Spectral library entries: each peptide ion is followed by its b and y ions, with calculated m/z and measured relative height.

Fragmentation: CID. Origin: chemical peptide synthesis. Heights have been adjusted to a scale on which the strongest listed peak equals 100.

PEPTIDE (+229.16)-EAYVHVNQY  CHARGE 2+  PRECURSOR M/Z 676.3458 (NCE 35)
peak_mz 585.809 height 100 assignment b8++
peak_mz 521.780 height 46 assignment b7++
peak_mz 928.509 height 37 assignment b6
peak_mz 415.224 height 29 assignment b5++
peak_mz 829.441 height 29 assignment b5
peak_mz 692.382 height 23 assignment b4
peak_mz 660.310 height 18 assignment y5
peak_mz 464.758 height 16 assignment b6++
peak_mz 424.183 height 11 assignment y3
peak_mz 523.251 height 10 assignment y4
peak_mz 593.313 height 10 assignment b3
peak_mz 1042.552 height 7 assignment b7
peak_mz 310.140 height 3 assignment y2
peak_mz 359.213 height 2 assignment b1
peak_mz 430.250 height 2 assignment b2
peak_mz 759.378 height 2 assignment y6
peak_mz 461.725 height 1 assignment y7++
peak_mz 993.479 height 1 assignment y8

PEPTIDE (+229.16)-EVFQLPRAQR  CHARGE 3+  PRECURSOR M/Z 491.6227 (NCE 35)
peak_mz 733.408 height 100 assignment b4
peak_mz 649.875 height 87 assignment b9++
peak_mz 627.369 height 61 assignment y5
peak_mz 314.188 height 56 assignment y5++
peak_mz 458.281 height 56 assignment b2
peak_mz 605.350 height 51 assignment b3
peak_mz 846.492 height 36 assignment b5
peak_mz 175.119 height 35 assignment y1
peak_mz 557.828 height 28 assignment y9++
peak_mz 370.730 height 20 assignment y6++
peak_mz 303.178 height 11 assignment y2
peak_mz 359.213 height 10 assignment b1
peak_mz 585.845 height 10 assignment b8++
peak_mz 550.327 height 8 assignment b7++
peak_mz 530.316 height 7 assignment y4
peak_mz 740.453 height 6 assignment y6
peak_mz 434.759 height 5 assignment y7++
peak_mz 508.293 height 4 assignment y8++
peak_mz 1015.580 height 2 assignment y8
peak_mz 187.611 height 1 assignment y3++
peak_mz 374.215 height 1 assignment y3

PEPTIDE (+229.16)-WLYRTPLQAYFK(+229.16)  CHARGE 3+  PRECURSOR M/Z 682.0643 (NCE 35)
peak_mz 814.972 height 100 assignment y11++
peak_mz 644.374 height 81 assignment b8++
peak_mz 523.344 height 78 assignment y2
peak_mz 757.445 height 68 assignment y4
peak_mz 758.430 height 68 assignment y10++
peak_mz 761.424 height 53 assignment b10++
peak_mz 376.276 height 45 assignment y1
peak_mz 834.959 height 30 assignment b11++
peak_mz 686.407 height 29 assignment y3
peak_mz 416.250 height 28 assignment b1
peak_mz 529.334 height 28 assignment b2
peak_mz 885.503 height 27 assignment y5
peak_mz 1095.640 height 22 assignment y7
peak_mz 424.753 height 18 assignment b4++
peak_mz 580.345 height 15 assignment b7++
peak_mz 692.397 height 15 assignment b3
peak_mz 1196.688 height 9 assignment y8
peak_mz 949.546 height 8 assignment b5
peak_mz 475.276 height 6 assignment b5++
peak_mz 848.498 height 6 assignment b4
peak_mz 1358.778 height 6 assignment b9
peak_mz 548.324 height 5 assignment y7++
peak_mz 598.847 height 5 assignment y8++
peak_mz 998.587 height 5 assignment y6
peak_mz 1159.682 height 5 assignment b7
peak_mz 1287.741 height 4 assignment b8
peak_mz 1521.842 height 4 assignment b10
peak_mz 343.707 height 2 assignment y3++
peak_mz 443.255 height 2 assignment y5++
peak_mz 676.898 height 2 assignment y9++
peak_mz 1668.910 height 2 assignment b11
peak_mz 499.797 height 1 assignment y6++
peak_mz 1515.852 height 1 assignment y10

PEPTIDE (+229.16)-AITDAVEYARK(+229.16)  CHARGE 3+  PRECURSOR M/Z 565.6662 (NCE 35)
peak_mz 533.316 height 100 assignment y7++
peak_mz 630.366 height 51 assignment b4
peak_mz 383.742 height 39 assignment y4++
peak_mz 929.514 height 16 assignment b7
peak_mz 701.403 height 15 assignment b5
peak_mz 376.276 height 14 assignment y1
peak_mz 515.339 height 10 assignment b3
peak_mz 697.896 height 10 assignment y10++
peak_mz 800.472 height 8 assignment b6
peak_mz 301.207 height 7 assignment b1
peak_mz 641.354 height 6 assignment y9++
peak_mz 414.291 height 5 assignment b2
peak_mz 660.361 height 5 assignment b10++
peak_mz 532.377 height 4 assignment y2
peak_mz 302.211 height 2 assignment y3++
peak_mz 448.264 height 2 assignment y5++
peak_mz 497.798 height 2 assignment y6++
peak_mz 766.477 height 2 assignment y4
peak_mz 895.520 height 2 assignment y5
peak_mz 188.642 height 1 assignment y1++
peak_mz 590.830 height 1 assignment y8++

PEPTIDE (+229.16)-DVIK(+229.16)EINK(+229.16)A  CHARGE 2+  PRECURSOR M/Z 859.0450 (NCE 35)
peak_mz 686.950 height 100 assignment y8++
peak_mz 814.521 height 44 assignment b8++
peak_mz 1043.650 height 15 assignment b5
peak_mz 674.440 height 13 assignment y4
peak_mz 1160.740 height 13 assignment y6
peak_mz 803.482 height 12 assignment y5
peak_mz 561.356 height 10 assignment y3
peak_mz 914.608 height 10 assignment b4
peak_mz 345.197 height 8 assignment b1
peak_mz 1156.734 height 8 assignment b6
peak_mz 444.266 height 7 assignment b2
peak_mz 637.416 height 7 assignment y7++
peak_mz 1270.777 height 7 assignment b7
peak_mz 457.807 height 6 assignment b4++
peak_mz 557.350 height 6 assignment b3
peak_mz 1273.824 height 6 assignment y7
peak_mz 447.313 height 5 assignment y2
peak_mz 580.874 height 5 assignment y6++
peak_mz 1372.893 height 5 assignment y8
peak_mz 522.329 height 2 assignment b5++
peak_mz 635.892 height 2 assignment b7++

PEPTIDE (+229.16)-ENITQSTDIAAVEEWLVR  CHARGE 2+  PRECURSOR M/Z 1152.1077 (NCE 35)
peak_mz 1118.553 height 100 assignment b8
peak_mz 1185.663 height 97 assignment y10
peak_mz 1488.769 height 44 assignment y13
peak_mz 1072.579 height 39 assignment y9
peak_mz 1717.875 height 38 assignment y15
peak_mz 815.446 height 34 assignment b5
peak_mz 1231.637 height 31 assignment b9
peak_mz 586.340 height 29 assignment b3
peak_mz 702.393 height 29 assignment y5
peak_mz 1001.541 height 29 assignment y8
peak_mz 1302.674 height 29 assignment b10
peak_mz 573.351 height 28 assignment y4
peak_mz 687.387 height 27 assignment b4
peak_mz 473.256 height 26 assignment b2
peak_mz 1401.737 height 24 assignment y12
peak_mz 1373.711 height 23 assignment b11
peak_mz 831.436 height 22 assignment y6
peak_mz 1472.779 height 19 assignment b12
peak_mz 1300.690 height 18 assignment y11
peak_mz 930.504 height 17 assignment y7
peak_mz 902.478 height 16 assignment b6
peak_mz 1616.828 height 16 assignment y14
peak_mz 1601.822 height 15 assignment b13
peak_mz 1730.865 height 15 assignment b14
peak_mz 1003.526 height 10 assignment b7
peak_mz 1945.003 height 9 assignment y17
peak_mz 359.213 height 7 assignment b1
peak_mz 1830.960 height 7 assignment y16
peak_mz 1916.944 height 3 assignment b15
peak_mz 387.271 height 2 assignment y3
peak_mz 859.441 height 1 assignment y15++

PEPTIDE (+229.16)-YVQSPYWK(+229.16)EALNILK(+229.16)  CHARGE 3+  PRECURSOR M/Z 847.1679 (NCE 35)
peak_mz 820.448 height 100 assignment b9++
peak_mz 969.530 height 95 assignment b12++
peak_mz 1074.135 height 78 assignment y14++
peak_mz 917.056 height 73 assignment y11++
peak_mz 912.508 height 63 assignment b11++
peak_mz 960.572 height 58 assignment y12++
peak_mz 755.927 height 54 assignment b8++
peak_mz 1026.072 height 53 assignment b13++
peak_mz 716.487 height 48 assignment y4
peak_mz 829.571 height 46 assignment y5
peak_mz 489.360 height 45 assignment y2
peak_mz 855.966 height 44 assignment b10++
peak_mz 1024.601 height 40 assignment y13++
peak_mz 1082.614 height 38 assignment b14++
peak_mz 376.276 height 37 assignment y1
peak_mz 900.608 height 34 assignment y6
peak_mz 620.361 height 33 assignment b3
peak_mz 707.393 height 33 assignment b4
peak_mz 393.234 height 31 assignment b1
peak_mz 786.997 height 28 assignment y9++
peak_mz 1029.651 height 28 assignment y7
peak_mz 492.302 height 25 assignment b2
peak_mz 602.444 height 21 assignment y3
peak_mz 693.958 height 18 assignment y8++
peak_mz 967.509 height 16 assignment b6
peak_mz 804.445 height 13 assignment b5
peak_mz 868.529 height 6 assignment y10++
peak_mz 1153.588 height 6 assignment b7
peak_mz 358.747 height 4 assignment y4++
peak_mz 1386.908 height 3 assignment y8
peak_mz 1639.888 height 2 assignment b9
peak_mz 1510.846 height 1 assignment b8
peak_mz 1572.988 height 1 assignment y9
peak_mz 1710.926 height 1 assignment b10
peak_mz 1833.104 height 1 assignment y11